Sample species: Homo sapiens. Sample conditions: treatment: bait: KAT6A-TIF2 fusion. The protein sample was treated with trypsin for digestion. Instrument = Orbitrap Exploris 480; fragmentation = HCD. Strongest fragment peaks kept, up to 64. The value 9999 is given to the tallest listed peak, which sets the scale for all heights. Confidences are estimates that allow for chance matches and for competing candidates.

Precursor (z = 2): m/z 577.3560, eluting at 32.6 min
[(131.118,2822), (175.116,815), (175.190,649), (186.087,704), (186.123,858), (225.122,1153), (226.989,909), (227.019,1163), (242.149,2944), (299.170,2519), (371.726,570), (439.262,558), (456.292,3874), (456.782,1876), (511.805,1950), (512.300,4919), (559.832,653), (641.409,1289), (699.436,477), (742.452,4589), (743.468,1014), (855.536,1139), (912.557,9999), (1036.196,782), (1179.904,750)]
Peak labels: 175.116: y1 +R | 742.452: y6 | 371.726: y6++ | 855.536: y7 +L | 912.557: y8 +G | 456.782: y8++ | 242.149: b2 +QL | 299.170: b3 +G | 456.292: y3-NH3 | 225.122: b2-NH3
Rank 1: QLGLPTALK[Carbamidomethyl]R, probability 35%